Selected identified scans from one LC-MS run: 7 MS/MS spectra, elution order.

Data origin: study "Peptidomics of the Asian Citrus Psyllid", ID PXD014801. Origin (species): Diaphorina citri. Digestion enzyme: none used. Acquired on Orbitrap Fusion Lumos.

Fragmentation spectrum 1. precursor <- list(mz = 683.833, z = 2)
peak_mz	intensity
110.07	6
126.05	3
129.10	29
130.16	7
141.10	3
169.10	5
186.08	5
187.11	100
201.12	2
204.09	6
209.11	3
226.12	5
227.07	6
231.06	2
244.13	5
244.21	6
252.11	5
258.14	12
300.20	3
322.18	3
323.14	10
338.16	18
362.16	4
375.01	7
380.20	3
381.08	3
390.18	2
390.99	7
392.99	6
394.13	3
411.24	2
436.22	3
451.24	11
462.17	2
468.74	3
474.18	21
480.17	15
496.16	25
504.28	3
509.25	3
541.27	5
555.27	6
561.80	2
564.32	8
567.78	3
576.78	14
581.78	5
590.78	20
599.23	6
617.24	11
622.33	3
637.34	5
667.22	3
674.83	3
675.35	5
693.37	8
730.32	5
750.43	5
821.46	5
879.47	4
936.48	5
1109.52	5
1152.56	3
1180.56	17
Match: [+42.0106]-SDDKELKGGHAPA [firm]
Chemical formula: C57H91N17O22 | Bond coverage: 8 of 12
Interpreted peaks: y2 187.11; y3 258.14; y6 509.25; y7 637.34; y8 750.43; y9 879.47; y10^2 504.28; y11^2 561.80; b5 617.24; b6 730.32; b10 1109.52; b10^2 555.27; b11 1180.56; b11^2 590.78; y2-H2O 169.10; b2-H2O 227.07; b5-H2O 599.23; b11-H2O^2 581.78; a11 1152.56; p-H2O^2 674.83; internal-DD 231.06; internal-DK 244.13; internal-GGH 252.11; internal-GGHA 323.14; internal-KGGH 380.20; H immonium 110.07

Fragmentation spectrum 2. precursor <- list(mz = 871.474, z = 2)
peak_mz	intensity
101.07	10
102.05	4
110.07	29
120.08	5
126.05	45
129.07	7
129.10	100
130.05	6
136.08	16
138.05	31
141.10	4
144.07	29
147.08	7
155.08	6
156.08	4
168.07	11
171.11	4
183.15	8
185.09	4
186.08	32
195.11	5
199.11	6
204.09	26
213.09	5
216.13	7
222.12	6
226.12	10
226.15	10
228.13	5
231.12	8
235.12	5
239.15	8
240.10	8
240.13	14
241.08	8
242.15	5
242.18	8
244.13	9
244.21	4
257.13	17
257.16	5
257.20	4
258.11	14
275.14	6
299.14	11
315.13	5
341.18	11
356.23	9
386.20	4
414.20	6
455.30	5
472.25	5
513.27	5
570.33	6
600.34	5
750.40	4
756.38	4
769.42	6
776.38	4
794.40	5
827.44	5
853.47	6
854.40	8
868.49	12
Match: KQVVDQAVKAADTLQQ [good]
Chemical formula: C74H128N22O26 | Bond coverage: 8 of 15
Interpreted peaks: y1 147.08; y2 275.14; b2 257.16; b3 356.23; b4 455.30; b5 570.33; b7 769.42; b8 868.49; y1-H2O 129.07; y1-NH3 130.05; y2-H2O 257.13; y2-NH3 258.11; b2-H2O 239.15; b2-NH3 240.13; Q immonium 101.07

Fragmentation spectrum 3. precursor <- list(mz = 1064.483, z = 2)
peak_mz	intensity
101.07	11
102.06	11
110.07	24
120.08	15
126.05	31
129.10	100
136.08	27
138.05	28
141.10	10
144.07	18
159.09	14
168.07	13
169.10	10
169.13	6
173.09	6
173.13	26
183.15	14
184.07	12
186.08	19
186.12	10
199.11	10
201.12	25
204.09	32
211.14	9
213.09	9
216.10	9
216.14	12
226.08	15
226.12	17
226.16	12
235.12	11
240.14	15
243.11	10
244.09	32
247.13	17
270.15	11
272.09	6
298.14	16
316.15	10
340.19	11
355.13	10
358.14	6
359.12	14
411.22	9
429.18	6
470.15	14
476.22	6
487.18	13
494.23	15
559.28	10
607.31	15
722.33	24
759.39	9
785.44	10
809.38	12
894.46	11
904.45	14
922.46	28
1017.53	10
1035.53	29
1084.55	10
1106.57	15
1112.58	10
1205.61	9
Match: YSKDLDSLLADQNEDSSID [good]
Chemical formula: C88H138N22O39 | Bond coverage: 8 of 18
Interpreted peaks: y2 247.13; b4 494.23; b5 607.31; b6 722.33; b7 809.38; b8 922.46; b9 1035.53; b10 1106.57; y3-H2O 316.15; b4-H2O 476.22; b8-H2O 904.45; b9-H2O 1017.53; a8 894.46; internal-DQN 358.14; internal-NED 359.12; internal-ADQN 429.18; Q immonium 101.07; E immonium 102.06; Y immonium 136.08

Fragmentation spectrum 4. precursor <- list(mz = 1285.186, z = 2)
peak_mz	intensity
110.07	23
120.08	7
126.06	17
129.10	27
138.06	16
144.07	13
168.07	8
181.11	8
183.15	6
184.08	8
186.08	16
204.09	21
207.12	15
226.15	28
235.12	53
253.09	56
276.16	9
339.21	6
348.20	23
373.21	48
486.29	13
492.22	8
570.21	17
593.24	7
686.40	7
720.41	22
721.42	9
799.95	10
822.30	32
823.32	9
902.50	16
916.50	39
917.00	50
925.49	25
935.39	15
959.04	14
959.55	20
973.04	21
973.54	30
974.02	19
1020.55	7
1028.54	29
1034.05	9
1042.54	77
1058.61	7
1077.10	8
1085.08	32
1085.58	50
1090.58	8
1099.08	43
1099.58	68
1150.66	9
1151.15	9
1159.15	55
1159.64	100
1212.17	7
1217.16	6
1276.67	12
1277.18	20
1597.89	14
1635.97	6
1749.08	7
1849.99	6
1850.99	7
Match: HDPNENDLPIRPIPIQPHIPKE [good]
Chemical formula: C115H181N33O34 | Bond coverage: 10 of 21
Interpreted peaks: y2 276.16; y3 373.21; y4 486.29; y6 720.41; y9 1058.61; y20^2 1159.15; b2 253.09; b5 593.24; b7 822.30; b8 935.39; b16 1849.99; b16^2 925.49; b17^2 974.02; b18^2 1042.54; b19^2 1099.08; b19-NH3^2 1090.58; p-NH3^2 1276.67; internal-PHI 348.20; internal-PNEND 570.21; internal-PIQPHI 686.40; H immonium 110.07; b19^2 M+1 1099.58; p-NH3^2 M+1 1277.18; b16 M+1 1850.99

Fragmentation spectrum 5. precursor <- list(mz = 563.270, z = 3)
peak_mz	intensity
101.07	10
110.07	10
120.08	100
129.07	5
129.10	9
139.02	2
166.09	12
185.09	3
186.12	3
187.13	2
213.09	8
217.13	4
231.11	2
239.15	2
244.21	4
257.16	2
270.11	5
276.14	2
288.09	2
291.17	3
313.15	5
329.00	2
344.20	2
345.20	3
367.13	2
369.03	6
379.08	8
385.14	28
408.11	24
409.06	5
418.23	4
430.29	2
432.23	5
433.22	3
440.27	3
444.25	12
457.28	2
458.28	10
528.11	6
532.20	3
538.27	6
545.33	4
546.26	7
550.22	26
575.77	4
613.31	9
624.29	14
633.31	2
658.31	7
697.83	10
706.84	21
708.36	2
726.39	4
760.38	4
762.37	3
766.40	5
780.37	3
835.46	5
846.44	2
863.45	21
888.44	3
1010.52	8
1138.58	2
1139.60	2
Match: GAFPPRFDLHPDGDF [good]
Chemical formula: C79H106N20O22 | Bond coverage: 6 of 14
Interpreted peaks: y1 166.09; y5 550.22; y11^2 658.31; y12^2 706.84; y13^2 780.37; b2 129.07; b3 276.14; b8 888.44; b10 1138.58; y5-H2O 532.20; y12-H2O^2 697.83; a2 101.07; internal-PD-CO 185.09; internal-PD 213.09; internal-PDG 270.11; internal-PDGD 385.14; internal-PPRFD 613.31; internal-PPRFDL 726.39; internal-PRFDLH 766.40; H immonium 110.07; F immonium 120.08

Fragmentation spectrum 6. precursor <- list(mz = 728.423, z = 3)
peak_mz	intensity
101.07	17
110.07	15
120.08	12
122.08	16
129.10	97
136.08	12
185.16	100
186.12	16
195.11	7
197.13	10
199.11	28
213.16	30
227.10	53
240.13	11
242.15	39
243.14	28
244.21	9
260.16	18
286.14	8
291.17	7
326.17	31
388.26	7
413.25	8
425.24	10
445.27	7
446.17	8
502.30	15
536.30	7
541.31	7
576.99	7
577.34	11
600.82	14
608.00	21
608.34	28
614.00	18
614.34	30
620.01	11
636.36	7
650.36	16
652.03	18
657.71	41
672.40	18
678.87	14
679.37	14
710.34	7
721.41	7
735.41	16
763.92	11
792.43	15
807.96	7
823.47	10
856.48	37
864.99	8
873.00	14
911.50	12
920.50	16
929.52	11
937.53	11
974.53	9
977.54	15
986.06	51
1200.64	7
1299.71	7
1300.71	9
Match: VLPEVVKRSFQEVGLGGKQL [good]
Chemical formula: C99H167N27O28 | Bond coverage: 9 of 19
Interpreted peaks: y2 260.16; y3 388.26; y4 445.27; y5 502.30; y7 672.40; y15^2 823.47; y16^2 873.00; y17^2 937.53; y18^2 986.06; y18^3 657.71; b2 213.16; y2-H2O 242.15; y2-NH3 243.14; y18-NH3^2 977.54; a2 185.16; internal-EVG 286.14; internal-PEV 326.17; internal-PEVV 425.24; Q immonium 101.07; F immonium 120.08

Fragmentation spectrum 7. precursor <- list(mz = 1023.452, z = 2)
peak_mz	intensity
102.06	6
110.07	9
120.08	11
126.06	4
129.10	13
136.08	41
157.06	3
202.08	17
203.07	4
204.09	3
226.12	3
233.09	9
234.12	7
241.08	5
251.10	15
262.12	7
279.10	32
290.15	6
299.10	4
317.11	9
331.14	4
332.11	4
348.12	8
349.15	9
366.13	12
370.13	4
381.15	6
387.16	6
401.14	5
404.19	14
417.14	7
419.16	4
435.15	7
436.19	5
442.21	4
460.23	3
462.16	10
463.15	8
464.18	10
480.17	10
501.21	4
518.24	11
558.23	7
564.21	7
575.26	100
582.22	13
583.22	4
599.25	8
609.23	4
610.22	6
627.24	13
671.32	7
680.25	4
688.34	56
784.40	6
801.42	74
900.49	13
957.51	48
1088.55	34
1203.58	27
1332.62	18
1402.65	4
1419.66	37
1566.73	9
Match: YDSNFSEDMGVLLGNNRD [firm]
Chemical formula: C85H128N24O33S | Bond coverage: 15 of 17
Interpreted peaks: y2 290.15; y3 404.19; y4 518.24; y5 575.26; y6 688.34; y7 801.42; y8 900.49; y9 957.51; y10 1088.55; y11 1203.58; y12 1332.62; y13 1419.66; y14 1566.73; b2 279.10; b3 366.13; b4 480.17; b5 627.24; y3-NH3 387.16; y4-NH3 501.21; y5-NH3 558.23; y6-NH3 671.32; y7-NH3 784.40; b3-H2O 348.12; b4-H2O 462.16; b4-NH3 463.15; b5-H2O 609.23; b5-NH3 610.22; a2 251.10; a5 599.25; internal-SN 202.08; internal-DS 203.07; internal-NF-CO 234.12; internal-NF 262.12; internal-DSN-H2O 299.10; internal-DSN 317.11; internal-SNF-H2O 331.14; internal-SED 332.11; internal-SNF 349.15; internal-SNFS 436.19; internal-GNNR 442.21; internal-DSNF 464.18; E immonium 102.06; F immonium 120.08; Y immonium 136.08